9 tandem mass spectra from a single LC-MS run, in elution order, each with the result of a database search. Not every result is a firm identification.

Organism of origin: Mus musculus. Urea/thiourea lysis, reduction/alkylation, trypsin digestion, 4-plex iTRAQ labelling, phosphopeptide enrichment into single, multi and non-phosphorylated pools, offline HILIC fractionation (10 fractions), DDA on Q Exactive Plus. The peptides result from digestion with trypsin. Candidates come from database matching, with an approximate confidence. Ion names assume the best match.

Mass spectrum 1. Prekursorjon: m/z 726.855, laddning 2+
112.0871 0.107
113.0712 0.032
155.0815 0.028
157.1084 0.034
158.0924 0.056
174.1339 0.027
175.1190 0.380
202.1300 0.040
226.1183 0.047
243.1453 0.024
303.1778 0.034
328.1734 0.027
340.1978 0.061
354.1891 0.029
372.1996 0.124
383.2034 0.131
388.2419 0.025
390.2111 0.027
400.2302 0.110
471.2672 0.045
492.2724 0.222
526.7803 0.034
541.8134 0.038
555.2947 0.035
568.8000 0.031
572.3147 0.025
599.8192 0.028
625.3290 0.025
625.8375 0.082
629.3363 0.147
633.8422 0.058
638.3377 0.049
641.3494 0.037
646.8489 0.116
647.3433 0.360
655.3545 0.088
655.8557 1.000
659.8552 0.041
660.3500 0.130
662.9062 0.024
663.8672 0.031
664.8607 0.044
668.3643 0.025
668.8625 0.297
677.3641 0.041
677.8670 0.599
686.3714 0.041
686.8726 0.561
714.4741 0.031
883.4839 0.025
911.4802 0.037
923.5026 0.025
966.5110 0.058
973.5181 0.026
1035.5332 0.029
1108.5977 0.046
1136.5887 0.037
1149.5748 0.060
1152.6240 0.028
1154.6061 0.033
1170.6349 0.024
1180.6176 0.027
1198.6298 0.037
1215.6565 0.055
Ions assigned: imm R-NH3 112.09, y1-H2O 157.11, y1-NH3 158.09, a1 174.13, y1 175.12, b1 202.13, int. APG 226.12, b2 303.18, b3-H3PO4 372.20, y4-NH3 383.20, y4 400.23, y5 471.27, y10++ 492.27, b10-H3PO4++ 526.78, y6 572.31, y7 629.34, precursor-H3PO4++ 677.87, y10-NH3 966.51, b12-H3PO4 1180.62
Interpretation: [iTRAQ4plex]-GTS[Phospho]PTRGTAPGAR 0.95
Bonds covered: 8 of 12
Organism: Mus musculus
Measured neutral mass: 1451.695 Da
Order not fixed by the main ion series: P4-R6, P10-A12

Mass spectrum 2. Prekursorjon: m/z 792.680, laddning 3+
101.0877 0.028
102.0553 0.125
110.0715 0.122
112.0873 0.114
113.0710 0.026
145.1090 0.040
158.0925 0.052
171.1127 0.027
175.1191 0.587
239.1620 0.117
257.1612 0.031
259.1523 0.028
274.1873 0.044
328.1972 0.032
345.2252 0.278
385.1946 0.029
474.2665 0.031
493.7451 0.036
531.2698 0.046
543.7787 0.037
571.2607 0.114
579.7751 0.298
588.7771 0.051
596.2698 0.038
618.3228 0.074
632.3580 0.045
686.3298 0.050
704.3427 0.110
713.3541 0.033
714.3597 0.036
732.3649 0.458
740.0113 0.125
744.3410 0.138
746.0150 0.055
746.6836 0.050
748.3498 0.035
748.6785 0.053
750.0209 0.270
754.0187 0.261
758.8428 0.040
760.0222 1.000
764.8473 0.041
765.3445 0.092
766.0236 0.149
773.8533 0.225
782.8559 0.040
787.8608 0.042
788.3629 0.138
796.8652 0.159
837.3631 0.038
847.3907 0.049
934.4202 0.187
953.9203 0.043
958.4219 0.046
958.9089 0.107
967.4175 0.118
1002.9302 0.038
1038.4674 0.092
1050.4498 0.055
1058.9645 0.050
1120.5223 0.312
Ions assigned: imm E 102.06, imm R-NH3 112.09, cleaved tag 145.11, y1-NH3 158.09, int. AV 171.11, y1 175.12, y2-NH3 257.16, b1 259.15, y2 274.19, y3-NH3 328.20, y3 345.23, y4 474.27, b8-H3PO4++ 493.75, b10-H3PO4++ 579.78, y6 618.32, b5-H2O 686.33, b5 704.34, y7-H2O 714.36, y7 732.36, y15-H2O++ 744.34, precursor-H3PO4+++ 760.02, b14-H3PO4++ 773.85, y16-H3PO4++ 787.86, y8 847.39, y9 934.42, b18-H3PO4++ 967.42, b19-H3PO4++ 1002.93, y20-H2O++ 1050.45, y11 1120.52
Interpretation: [iTRAQ4plex]-NSSRDS[Phospho]GRGDSVSDNGSEAVR 0.60 / [iTRAQ4plex]-NS[Phospho]SRDSGRGDSVSDNGSEAVR 0.20 / [iTRAQ4plex]-NSS[Phospho]RDSGRGDSVSDNGSEAVR 0.15
Localization is not certain.
Organism: Mus musculus
Measured neutral mass: 2375.018 Da

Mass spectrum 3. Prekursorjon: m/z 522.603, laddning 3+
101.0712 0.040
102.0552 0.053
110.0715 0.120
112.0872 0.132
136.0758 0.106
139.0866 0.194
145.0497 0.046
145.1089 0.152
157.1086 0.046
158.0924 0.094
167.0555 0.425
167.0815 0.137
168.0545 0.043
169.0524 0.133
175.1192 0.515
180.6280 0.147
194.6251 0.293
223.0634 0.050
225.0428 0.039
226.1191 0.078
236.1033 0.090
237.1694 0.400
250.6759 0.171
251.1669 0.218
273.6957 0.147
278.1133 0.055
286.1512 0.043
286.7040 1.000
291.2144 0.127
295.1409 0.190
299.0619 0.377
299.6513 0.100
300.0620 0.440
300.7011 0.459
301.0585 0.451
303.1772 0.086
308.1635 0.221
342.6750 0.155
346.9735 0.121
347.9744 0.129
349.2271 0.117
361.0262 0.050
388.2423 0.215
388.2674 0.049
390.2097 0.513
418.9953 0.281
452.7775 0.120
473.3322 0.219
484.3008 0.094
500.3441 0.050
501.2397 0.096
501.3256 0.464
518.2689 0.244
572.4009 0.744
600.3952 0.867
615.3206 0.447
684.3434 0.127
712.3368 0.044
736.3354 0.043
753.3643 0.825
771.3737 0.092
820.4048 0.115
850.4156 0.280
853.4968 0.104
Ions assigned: imm Q 101.07, imm R-NH3 112.09, cleaved tag 145.11, y1-H2O 157.11, y1-NH3 158.09, y1 175.12, b2++ 194.63, int. PQ 226.12, b3++ 251.17, y2-NH3 286.15, y5-NH3++ 299.65, b4++ 300.70, y2 303.18, y5++ 308.16, y6-H3PO4++ 342.68, b5++ 349.23, b2 388.24, y3 390.21, a3 473.33, b3-NH3 484.30, y4-NH3 501.24, b3 501.33, y4 518.27, a4 572.40, b4 600.40, y5 615.32, y6-H3PO4 684.34, y7-H3PO4 771.37, b7-H3PO4 853.50
Interpretation: [iTRAQ4plex]-RSIVPSS[Phospho]PQSQR 0.98
Bonds covered: 9 of 11
Organism: Mus musculus
Measured neutral mass: 1564.787 Da
Order not fixed by the main ion series: R1-S2, S6-S7

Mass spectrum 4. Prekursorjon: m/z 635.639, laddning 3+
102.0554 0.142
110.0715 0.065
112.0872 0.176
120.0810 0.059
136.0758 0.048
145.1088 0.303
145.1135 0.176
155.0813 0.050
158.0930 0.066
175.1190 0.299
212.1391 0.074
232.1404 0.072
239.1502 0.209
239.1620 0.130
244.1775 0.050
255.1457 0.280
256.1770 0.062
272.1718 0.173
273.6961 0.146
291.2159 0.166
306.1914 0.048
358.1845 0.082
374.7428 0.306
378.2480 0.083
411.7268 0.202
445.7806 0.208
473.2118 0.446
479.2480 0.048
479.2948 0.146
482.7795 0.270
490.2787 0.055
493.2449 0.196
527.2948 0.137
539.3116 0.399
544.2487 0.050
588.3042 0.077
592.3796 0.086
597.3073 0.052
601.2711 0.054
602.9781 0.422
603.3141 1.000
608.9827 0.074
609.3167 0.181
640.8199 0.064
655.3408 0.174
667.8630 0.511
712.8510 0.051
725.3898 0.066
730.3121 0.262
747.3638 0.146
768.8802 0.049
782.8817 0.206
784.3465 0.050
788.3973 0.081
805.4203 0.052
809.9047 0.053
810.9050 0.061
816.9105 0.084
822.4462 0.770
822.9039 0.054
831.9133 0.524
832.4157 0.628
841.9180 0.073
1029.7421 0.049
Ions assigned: imm E 102.06, imm R-NH3 112.09, cleaved tag 145.11, y1-NH3 158.09, y1 175.12, b1 232.14, y2-NH3 255.15, int. VR 256.18, y2 272.17, b3-H3PO4 358.18, y8++ 411.73, b4-H3PO4 473.21, b9-H3PO4++ 493.24, y5 527.29, y10++ 539.31, b5-H3PO4 544.25, b6-H3PO4 601.27, precursor-H3PO4+++ 602.98, b12-H3PO4++ 640.82, y13++ 667.86, y7 725.39, b7-H3PO4 730.31, y16-H3PO4++ 788.40, y8-NH3 805.42, b16-H3PO4++ 816.91, y8 822.45
Interpretation: [iTRAQ4plex]-SGS[Phospho]DAGEVRPPTPASPR 0.95
Bonds covered: 8 of 16
Organism: Mus musculus
Measured neutral mass: 1903.895 Da
Order not fixed by the main ion series: G2-D4, A5-E7, V8-R9, P11-T12, P13-S15

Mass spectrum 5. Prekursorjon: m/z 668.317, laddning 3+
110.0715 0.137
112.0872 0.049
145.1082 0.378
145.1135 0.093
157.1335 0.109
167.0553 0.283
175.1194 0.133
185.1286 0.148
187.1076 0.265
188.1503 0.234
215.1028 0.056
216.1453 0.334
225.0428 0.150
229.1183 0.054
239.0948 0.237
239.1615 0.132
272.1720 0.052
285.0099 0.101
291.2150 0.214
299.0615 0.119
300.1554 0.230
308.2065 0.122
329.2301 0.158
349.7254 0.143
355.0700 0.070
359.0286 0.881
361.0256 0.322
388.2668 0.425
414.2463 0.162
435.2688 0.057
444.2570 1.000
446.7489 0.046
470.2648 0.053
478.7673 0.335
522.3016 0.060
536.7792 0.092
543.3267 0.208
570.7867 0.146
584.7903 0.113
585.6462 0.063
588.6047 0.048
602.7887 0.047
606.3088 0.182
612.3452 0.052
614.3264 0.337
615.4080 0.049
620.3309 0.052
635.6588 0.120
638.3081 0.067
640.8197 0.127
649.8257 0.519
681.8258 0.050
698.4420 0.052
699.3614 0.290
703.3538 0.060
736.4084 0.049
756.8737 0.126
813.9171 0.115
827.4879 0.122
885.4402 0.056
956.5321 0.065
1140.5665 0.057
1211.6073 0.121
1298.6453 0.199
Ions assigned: imm R-NH3 112.09, cleaved tag 145.11, a1 188.15, b1 216.15, y1 291.22, y4++ 308.21, b2 329.23, y2 388.27, b3 444.26, b4 543.33, y9-H3PO4++ 602.79, b5-H2O 612.35, y4 615.41, precursor-H3PO4+++ 635.66, y10-H3PO4++ 638.31, y11-H3PO4++ 681.83, y5-CH4SO 698.44, y6-CH4SO 827.49, b8-H3PO4 885.44, y7-CH4SO 956.53
Interpretation: [iTRAQ4plex]-ALDVSAS[Phospho]DEEM[Oxidation]ARPK[iTRAQ4plex] 0.98
Bonds covered: 7 of 14
Organism: Mus musculus
Measured neutral mass: 2001.929 Da
Order not fixed by the main ion series: S5-M11, A12-R13

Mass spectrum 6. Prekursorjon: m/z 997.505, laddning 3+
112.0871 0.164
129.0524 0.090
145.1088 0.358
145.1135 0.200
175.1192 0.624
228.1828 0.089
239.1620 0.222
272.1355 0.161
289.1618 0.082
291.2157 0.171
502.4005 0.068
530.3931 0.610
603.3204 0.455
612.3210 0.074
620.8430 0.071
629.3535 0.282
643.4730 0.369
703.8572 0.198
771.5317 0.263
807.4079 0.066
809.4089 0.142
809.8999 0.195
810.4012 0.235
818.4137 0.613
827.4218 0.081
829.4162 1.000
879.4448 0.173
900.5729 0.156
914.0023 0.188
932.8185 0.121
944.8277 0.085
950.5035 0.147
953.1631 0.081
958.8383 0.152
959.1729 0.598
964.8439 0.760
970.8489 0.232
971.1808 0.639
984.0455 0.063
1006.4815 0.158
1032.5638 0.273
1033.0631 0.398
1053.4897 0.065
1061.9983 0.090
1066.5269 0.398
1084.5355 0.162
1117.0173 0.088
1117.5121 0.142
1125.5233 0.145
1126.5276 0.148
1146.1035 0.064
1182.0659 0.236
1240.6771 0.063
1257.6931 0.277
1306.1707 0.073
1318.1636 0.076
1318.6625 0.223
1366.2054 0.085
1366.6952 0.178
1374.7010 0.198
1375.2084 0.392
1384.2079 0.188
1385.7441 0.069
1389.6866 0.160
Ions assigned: imm R-NH3 112.09, cleaved tag 145.11, y1 175.12, y2-NH3 272.14, y2 289.16, a2 502.40, b2 530.39, y5 603.32, b8-NH3++ 620.84, b8++ 629.35, b3 643.47, y13-H3PO4++ 703.86, b4 771.53, y15-H3PO4++ 818.41, y7 829.42, b5 900.57, b13++ 914.00, precursor-H3PO4+++ 964.84, b16-H3PO4++ 1032.56, b16-H3PO4++ M+1 1033.06, y10-H3PO4 1066.53, y20-H3PO4++ 1125.52, y21-H3PO4++ 1182.07, b8-NH3 1240.68, b8 1257.69, y22-H3PO4++ 1318.16, y22-H3PO4++ M+1 1318.66
Interpretation: [iTRAQ4plex]-LK[iTRAQ4plex]LQENQDQTPSRPAS[Phospho]PESNLNR 0.95
Bonds covered: 10 of 22
Organism: Mus musculus
Measured neutral mass: 2989.493 Da
Order not fixed by the main ion series: L1-K2, N6-D8, Q9-R13, P14-S16, P17-E18, S19-L21

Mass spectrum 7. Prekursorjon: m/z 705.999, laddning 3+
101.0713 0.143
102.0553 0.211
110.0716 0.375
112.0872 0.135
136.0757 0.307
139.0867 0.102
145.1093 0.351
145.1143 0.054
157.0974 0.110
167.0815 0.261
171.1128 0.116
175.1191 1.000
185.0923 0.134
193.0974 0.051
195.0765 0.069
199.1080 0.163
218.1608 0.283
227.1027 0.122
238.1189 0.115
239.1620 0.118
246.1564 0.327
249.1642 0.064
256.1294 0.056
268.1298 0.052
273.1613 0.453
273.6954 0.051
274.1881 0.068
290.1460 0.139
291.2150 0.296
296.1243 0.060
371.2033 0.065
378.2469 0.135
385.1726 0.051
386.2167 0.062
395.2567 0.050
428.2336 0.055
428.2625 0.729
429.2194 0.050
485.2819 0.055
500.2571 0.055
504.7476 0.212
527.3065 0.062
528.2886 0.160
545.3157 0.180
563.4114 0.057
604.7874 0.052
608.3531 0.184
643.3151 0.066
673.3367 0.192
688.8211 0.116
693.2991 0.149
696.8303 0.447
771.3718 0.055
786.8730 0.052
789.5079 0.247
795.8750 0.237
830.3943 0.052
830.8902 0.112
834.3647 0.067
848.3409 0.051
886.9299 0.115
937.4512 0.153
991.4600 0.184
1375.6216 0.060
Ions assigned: imm Q 101.07, imm E 102.06, imm R-NH3 112.09, imm Y 136.08, cleaved tag 145.11, int. PS-CO 157.10, int. PS-H2O 167.08, int. PT-CO 171.11, y1 175.12, int. PS 185.09, int. PT 199.11, a1 218.16, int. PSA-H2O 238.12, b1 246.16, int. PSA 256.13, y4++ 273.16, y2 290.15, int. DVR 371.20, int. PSAE 385.17, y3-H2O 428.23, b3-H3PO4 428.26, y3-NH3 429.22, y8++ 504.75, y4-H2O 527.31, y4-NH3 528.29, y4 545.32, y10++ 604.79, y5-NH3 643.32, precursor-H3PO4+++ 673.34, y12++ 696.83, y6-NH3 771.37, y14-H2O++ 786.87, y14++ 795.88, y15-H3PO4++ 830.39, y16-H3PO4++ 886.93, y8-NH3 991.46, y12-NH3 1375.62
Interpretation: [iTRAQ4plex]-TLS[Phospho]PTPSAEGYQDVRDR 0.95 / [iTRAQ4plex]-TLSPT[Phospho]PSAEGYQDVRDR 0.05
Localization is not certain.
Bonds covered: 8 of 16
Organism: Mus musculus
Measured neutral mass: 2114.975 Da
Order not fixed by the main ion series: L2-S3, P4-T5, P6-S7, A8-E9, G10-D13, V14-R15

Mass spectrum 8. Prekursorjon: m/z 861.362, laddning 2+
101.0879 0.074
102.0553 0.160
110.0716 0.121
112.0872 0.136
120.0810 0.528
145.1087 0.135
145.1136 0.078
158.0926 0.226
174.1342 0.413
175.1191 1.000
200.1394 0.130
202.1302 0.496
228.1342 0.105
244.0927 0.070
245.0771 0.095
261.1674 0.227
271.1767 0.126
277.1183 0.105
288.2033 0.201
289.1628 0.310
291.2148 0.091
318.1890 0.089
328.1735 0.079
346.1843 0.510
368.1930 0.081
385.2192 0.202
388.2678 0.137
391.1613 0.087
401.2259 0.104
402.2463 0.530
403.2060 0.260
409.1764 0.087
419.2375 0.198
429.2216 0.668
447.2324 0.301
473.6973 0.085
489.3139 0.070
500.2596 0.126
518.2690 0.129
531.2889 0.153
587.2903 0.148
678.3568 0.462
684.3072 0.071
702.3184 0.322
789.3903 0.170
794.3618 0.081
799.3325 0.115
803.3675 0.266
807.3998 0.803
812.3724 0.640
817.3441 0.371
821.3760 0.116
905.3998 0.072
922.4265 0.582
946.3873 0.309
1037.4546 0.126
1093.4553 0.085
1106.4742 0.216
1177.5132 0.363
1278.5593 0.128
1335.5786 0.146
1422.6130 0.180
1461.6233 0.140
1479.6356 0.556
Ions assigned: imm E 102.06, imm R-NH3 112.09, imm F 120.08, cleaved tag 145.11, y1-NH3 158.09, a1 174.13, y1 175.12, int. NL-CO 200.14, b1 202.13, int. NL 228.13, int. EN 244.09, int. DE 245.08, a2 261.17, y2-NH3 271.18, int. EF 277.12, y2 288.20, b2 289.16, a3 318.19, b3-H2O 328.17, b3 346.18, y3-NH3 385.22, int. FEN 391.16, y3 402.25, a4 419.24, b4-H2O 429.22, b4 447.23, b5-H2O 500.26, b5 518.27, y4 531.29, b6-H3PO4 587.29, y5 678.36, b7-H3PO4 702.32, y6-H2O 789.39, y6 807.40, precursor-H3PO4++ 812.37, b8-H3PO4 817.34, y7-NH3 905.40, y7 922.43, b9-H3PO4 946.39, y8 1037.45, b10-H3PO4 1093.46, y9-H3PO4 1106.47, y10-H3PO4 1177.51, y11-H3PO4 1278.56, y12-H3PO4 1335.58, y13-H3PO4 1422.61
Interpretation: [iTRAQ4plex]-GSGTAS[Phospho]DDEFENLR 0.99
Bonds covered: 13 of 13
Organism: Mus musculus
Measured neutral mass: 1720.709 Da
Order not fixed by the main ion series: none

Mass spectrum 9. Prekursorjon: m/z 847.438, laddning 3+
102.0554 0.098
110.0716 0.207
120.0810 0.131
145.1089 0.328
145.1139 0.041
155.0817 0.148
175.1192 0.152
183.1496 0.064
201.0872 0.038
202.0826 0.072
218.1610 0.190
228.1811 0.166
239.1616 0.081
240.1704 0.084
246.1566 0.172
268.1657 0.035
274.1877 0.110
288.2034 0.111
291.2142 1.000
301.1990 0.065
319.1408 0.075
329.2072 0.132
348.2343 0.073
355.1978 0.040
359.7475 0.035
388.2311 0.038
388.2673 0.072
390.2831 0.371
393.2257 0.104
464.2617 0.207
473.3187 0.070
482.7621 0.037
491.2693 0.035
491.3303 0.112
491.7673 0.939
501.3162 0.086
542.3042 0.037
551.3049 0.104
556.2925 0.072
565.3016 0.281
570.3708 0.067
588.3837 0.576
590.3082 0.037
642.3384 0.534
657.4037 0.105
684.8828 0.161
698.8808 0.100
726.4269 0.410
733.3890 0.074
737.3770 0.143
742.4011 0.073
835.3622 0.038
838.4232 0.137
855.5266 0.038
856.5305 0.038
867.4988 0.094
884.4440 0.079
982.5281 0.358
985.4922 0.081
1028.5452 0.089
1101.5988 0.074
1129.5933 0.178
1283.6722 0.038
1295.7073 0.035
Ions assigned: imm F 120.08, cleaved tag 145.11, int. PG 155.08, int. SN 202.08, a1 218.16, b1 246.16, int. PGI 268.17, y1-NH3 274.19, y1 291.21, y5-H3PO4++ 329.21, int. PGIS 355.20, int. K[iTRAQ4plex]D 388.23, y2 390.28, b2 393.23, b3 464.26, y3-H2O 473.32, b6-H2O++ 482.76, y3 491.33, b6++ 491.77, b7-H2O++ 556.29, b7++ 565.30, y4-H2O 570.37, y4 588.38, int. AMK[iTRAQ4plex]D 590.31, b9++ 642.34, y5-H3PO4 657.40, b10++ 698.88, b11-H2O++ 733.39, y5-H2O 737.38, b11++ 742.40, b5 867.50, b14-H2O++ 884.44, b6 982.53, a7 1101.60, b7 1129.59, b9 1283.67
Interpretation: [iTRAQ4plex]-TFAMK[iTRAQ4plex]DFPGISNTSS[Phospho]PTVK[iTRAQ4plex] 0.80
Measured neutral mass: 2539.292 Da